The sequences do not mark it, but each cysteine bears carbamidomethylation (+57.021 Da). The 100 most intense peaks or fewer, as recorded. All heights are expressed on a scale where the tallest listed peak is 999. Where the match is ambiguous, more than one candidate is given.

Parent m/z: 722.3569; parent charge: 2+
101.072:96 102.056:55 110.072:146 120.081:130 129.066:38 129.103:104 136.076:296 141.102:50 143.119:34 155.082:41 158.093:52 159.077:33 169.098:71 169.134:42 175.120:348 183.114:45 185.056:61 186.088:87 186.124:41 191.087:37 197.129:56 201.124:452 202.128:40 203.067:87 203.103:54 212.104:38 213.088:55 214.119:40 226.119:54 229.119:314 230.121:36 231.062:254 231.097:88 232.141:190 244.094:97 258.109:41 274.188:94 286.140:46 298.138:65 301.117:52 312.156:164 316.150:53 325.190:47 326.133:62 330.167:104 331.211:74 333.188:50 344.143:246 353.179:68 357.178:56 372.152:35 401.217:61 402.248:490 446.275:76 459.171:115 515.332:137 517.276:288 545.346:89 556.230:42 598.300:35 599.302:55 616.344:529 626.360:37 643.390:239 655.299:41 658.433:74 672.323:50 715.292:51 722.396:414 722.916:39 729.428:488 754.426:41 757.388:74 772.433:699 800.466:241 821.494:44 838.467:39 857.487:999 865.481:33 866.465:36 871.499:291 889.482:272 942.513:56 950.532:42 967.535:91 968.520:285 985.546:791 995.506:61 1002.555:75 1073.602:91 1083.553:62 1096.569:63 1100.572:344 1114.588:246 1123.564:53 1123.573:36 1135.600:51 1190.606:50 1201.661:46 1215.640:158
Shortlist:
  DDLDQGAIVDAVGR, 99%
Modified residues: none | Elemental formula: C59H98N18O24 | Monoisotopic mass: 1442.7001 Da | Explained intensity: 55% | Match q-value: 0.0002 | From protein: Thermophilic serine proteinase (SRIMR7_31970, A0ABY3Z8Z8) | Protein's organism: Streptomyces rimosus | Residues the ladder does not order: none
Identified fragments:
y1 175.120
y2 232.141
y3 331.211
y4 402.248
y5 517.276
y6 616.344
y7 729.428
y8 800.466
y9 857.487
y10 985.546
y11 1100.572
b2 231.062
b3 344.143
b4 459.171
b7 715.292
y1-17 158.093
y10-18 967.535
y10-17 968.520
y11-17 1083.553
b3-18 326.133
a2 203.067
a3 316.150
int. GA 129.066
int. QG 186.088
int. DL-28 201.124
int. DL 229.119
int. DQ 244.094
int. VDA 286.140
int. DQG 301.117
int. LDQ 357.178
int. DQGA 372.152
Imm-Q 101.072
int. DL-28 13C 202.128
int. DL 13C 230.121

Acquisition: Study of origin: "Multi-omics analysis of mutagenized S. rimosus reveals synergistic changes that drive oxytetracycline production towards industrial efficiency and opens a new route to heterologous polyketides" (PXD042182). The specimen is from Streptomyces rimosus subsp. rimosus. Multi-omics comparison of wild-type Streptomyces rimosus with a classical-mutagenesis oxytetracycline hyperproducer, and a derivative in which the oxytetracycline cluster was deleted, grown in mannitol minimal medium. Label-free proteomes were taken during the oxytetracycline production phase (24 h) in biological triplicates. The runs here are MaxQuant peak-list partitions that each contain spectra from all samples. Recorded for this sample: material: cells. The protease used was trypsin. Instrument: Q Exactive HF. The peak lists were processed by MaxQuant, which moves fragments of known charge to their 1+ m/z.